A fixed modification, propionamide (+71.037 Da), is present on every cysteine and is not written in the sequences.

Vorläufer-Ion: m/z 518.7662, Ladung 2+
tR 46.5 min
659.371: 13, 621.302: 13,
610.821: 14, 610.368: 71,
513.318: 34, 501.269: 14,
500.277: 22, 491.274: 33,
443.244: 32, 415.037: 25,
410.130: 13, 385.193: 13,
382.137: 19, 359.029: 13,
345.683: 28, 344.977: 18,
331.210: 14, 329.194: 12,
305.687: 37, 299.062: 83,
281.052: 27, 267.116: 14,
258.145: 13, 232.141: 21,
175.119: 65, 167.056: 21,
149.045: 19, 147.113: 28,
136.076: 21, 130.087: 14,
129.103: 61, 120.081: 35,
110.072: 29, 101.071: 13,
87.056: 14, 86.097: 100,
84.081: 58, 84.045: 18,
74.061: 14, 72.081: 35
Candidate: (-17.03)-QSNNPPLQR (highly likely, 90%)
Bonds covered: 3 of 8
Source protein: Cleavage and polyadenylation specificity factor subunit 4 (CPSF4, O95639)
Position in protein: 191-199
Species: Homo sapiens
Precursor neutral mass: 1035.518 Da
Order taken from the database: Q1-N4, P6-Q8
Interpreted peaks:
659.371: 13 "?", 621.302: 13 "?",
610.821: 14 "?", 610.368: 71 "y5+",
513.318: 34 "y4+", 501.269: 14 "?",
500.277: 22 "?", 491.274: 33 "?",
443.244: 32 "?", 415.037: 25 "?",
410.130: 13 "b4-NH3+", 385.193: 13 "?",
382.137: 19 "?", 359.029: 13 "?",
345.683: 28 "?", 344.977: 18 "?",
331.210: 14 "?", 329.194: 12 "?",
305.687: 37 "y5++", 299.062: 83 "?",
281.052: 27 "?", 267.116: 14 "?",
258.145: 13 "?", 232.141: 21 "?",
175.119: 65 "y1+", 167.056: 21 "?",
149.045: 19 "?", 147.113: 28 "?",
136.076: 21 "?", 130.087: 14 "?",
129.103: 61 "?", 120.081: 35 "?",
110.072: 29 "?", 101.071: 13 "immonium Q",
87.056: 14 "immonium N", 86.097: 100 "immonium L/I",
84.081: 58 "?", 84.045: 18 "a1+",
74.061: 14 "?", 72.081: 35 "?"

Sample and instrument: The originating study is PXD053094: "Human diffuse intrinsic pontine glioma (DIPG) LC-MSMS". The sample under study is from Homo sapiens. The sample: material: anti-Flag immunoprecipitate from whole-cell lysate; extract: Flag affinity pull-down, SDS-PAGE gel bands. The proteins underwent trypsin digestion. Mass spectrometer Q Exactive HF, fragmentation HCD.